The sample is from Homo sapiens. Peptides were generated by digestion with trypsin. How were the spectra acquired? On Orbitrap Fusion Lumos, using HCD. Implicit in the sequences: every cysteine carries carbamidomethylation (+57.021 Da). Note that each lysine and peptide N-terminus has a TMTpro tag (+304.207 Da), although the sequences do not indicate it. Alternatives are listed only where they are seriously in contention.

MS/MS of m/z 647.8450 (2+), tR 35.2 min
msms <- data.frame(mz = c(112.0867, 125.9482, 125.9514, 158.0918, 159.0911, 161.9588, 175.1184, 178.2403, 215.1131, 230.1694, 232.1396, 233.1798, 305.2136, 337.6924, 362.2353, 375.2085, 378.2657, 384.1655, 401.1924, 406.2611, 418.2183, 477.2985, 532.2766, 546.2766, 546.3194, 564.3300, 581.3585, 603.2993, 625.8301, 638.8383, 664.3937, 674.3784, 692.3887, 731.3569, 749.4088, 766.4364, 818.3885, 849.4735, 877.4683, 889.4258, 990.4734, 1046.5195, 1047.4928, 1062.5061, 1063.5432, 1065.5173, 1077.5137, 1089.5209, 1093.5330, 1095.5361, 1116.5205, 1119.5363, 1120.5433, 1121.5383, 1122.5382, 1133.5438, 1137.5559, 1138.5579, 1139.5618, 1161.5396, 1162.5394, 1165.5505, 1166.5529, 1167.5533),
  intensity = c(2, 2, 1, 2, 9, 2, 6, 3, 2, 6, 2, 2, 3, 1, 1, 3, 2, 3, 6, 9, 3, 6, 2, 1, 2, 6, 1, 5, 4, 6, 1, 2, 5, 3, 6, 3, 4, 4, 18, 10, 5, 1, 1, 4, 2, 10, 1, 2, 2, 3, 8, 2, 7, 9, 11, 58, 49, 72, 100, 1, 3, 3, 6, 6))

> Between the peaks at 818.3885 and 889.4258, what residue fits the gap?
Spacing 71.0373 -> alanine (A), residue mass 71.0371.

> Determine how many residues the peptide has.
Length: 9 residues.

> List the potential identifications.
1. TASQGQWGR, probability 99%

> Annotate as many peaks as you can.
  175.1184 y1
  232.1396 y2
  418.2183 y3
  546.2766 y4
  603.2993 y5
  731.3569 y6
  818.3885 y7
  889.4258 y8
  406.2611 b1
  477.2985 b2
  564.3300 b3
  692.3887 b4
  749.4088 b5
  877.4683 b6
  1063.5432 b7
  158.0918 y1-17
  215.1131 y2-17
  401.1924 y3-17
  546.3194 b3-18
  674.3784 b4-18
  1046.5195 b7-17
  378.2657 a1
  664.3937 a4
  849.4735 a6
  638.8383 prec-18^2
  112.0867 imm(R-17)
  159.0911 imm(W)
  305.2136 whole tag